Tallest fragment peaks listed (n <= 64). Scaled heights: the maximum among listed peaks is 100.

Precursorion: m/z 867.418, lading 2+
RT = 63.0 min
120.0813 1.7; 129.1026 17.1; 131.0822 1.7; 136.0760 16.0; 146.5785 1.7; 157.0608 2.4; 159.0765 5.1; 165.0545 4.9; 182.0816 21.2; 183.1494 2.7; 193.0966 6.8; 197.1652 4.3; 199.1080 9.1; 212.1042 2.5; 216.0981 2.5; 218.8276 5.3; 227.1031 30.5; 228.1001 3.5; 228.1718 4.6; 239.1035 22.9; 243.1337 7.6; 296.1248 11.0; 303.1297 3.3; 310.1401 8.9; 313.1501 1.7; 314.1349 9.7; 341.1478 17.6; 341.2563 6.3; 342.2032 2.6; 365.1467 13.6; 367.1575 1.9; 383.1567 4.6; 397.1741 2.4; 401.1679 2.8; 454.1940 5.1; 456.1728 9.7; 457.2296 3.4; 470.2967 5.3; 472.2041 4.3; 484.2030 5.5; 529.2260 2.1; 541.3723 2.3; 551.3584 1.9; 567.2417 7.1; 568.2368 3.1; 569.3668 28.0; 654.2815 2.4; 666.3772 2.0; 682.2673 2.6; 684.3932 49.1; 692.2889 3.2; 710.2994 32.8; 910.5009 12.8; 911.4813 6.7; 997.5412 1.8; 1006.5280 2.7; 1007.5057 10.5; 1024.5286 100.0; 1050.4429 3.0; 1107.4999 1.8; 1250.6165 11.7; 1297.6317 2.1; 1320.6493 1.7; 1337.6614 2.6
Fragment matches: [(131.08, "int. SA-CO"), (136.08, "Y immonium"), (159.08, "int. SA"), (182.08, "y1+"), (199.11, "int. PE-CO"), (212.10, "int. NP"), (216.10, "int. SAG"), (227.10, "int. PE"), (228.17, "b2+"), (239.10, "y2+"), (243.13, "int. LE"), (296.12, "int. PES-H2O"), (303.13, "int. SSAG"), (310.14, "y3+"), (314.13, "int. PES"), (341.15, "int. PEN"), (341.26, "b3+"), (342.20, "int. VLE"), (397.17, "y4+"), (401.17, "int. PESS"), (456.17, "int. DPEN"), (457.23, "int. LEVD"), (470.30, "b4+"), (472.20, "int. PESSA"), (484.20, "y5+"), (529.23, "int. PESSAG"), (541.37, "a5+"), (551.36, "b5-H2O+"), (567.24, "int. PENPE"), (569.37, "b5+"), (666.38, "b6-H2O+"), (684.39, "b6+"), (692.29, "y7-H2O+"), (710.30, "y7+"), (910.50, "b8+"), (1006.53, "b9-H2O+"), (1007.51, "b9-NH3+"), (1024.53, "b9+"), (1050.44, "y10+"), (1250.62, "b11+"), (1320.65, "b12-NH3+"), (1337.66, "b12+")]
Call: KVLEVDPENPESSAGY
P(correct): 0.99
Not ruled out: none close
Elemental formula: C75H116N18O29; Intensity explained: 83%; From protein: Antiviral innate immune response effector IFIT1 (IFIT1, P09914); Species: Homo sapiens; Observed mass: 1732.821 Da; Residues whose order the peaks leave open: K1-V2, P7-E8, P10-E11

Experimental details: The sample comes from Homo sapiens. Sample details: extract: MHC class I immunoprecipitated peptides. Prep note: protease digestion skipped. Instrument of acquisition: orbitrap.